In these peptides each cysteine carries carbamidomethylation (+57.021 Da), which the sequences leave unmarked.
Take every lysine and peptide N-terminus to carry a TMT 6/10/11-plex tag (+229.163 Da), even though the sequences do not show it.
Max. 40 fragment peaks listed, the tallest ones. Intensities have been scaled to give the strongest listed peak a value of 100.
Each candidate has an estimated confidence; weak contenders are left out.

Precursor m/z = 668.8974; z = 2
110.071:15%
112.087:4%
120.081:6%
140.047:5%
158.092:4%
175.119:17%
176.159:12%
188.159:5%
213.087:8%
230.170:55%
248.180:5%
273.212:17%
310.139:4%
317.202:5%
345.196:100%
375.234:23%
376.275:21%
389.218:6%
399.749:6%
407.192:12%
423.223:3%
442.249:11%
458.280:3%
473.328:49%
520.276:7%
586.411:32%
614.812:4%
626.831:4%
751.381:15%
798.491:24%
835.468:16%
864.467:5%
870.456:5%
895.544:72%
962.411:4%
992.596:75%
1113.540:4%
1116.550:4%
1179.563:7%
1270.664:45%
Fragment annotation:
y1+ +K: 376.275
y2+ +P: 473.328
y3+ +L: 586.411
y5+ +PD: 798.491
y5++: 399.749
y6+ +P: 895.544
y7+ +P: 992.596
b1+ +D: 345.196
b2+ +P: 442.249
b5+ +PPD: 751.381
b6+ +L: 864.467
a1+: 317.202
int PD: 213.087
int PPD: 310.139
int PPPD: 407.192
int PPDL: 423.223
int PPPDL: 520.276
intact tag: 230.170
Leading candidate: DPPPDLPK, secure, 99%
Error: -0.1 ppm; Cleavages seen: 6 of 7; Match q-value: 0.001; Source protein: Aldehyde dehydrogenase domain-containing protein (NEMVEDRAFT_v1g89632, A7RQD4); Residues: 357-364; Protein's organism: Nematostella vectensis; Stretches of unproven order: P4-D5

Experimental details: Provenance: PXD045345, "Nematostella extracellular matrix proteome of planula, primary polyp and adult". Organism of origin: Nematostella vectensis. Digest: trypsin. Recorded on Q Exactive.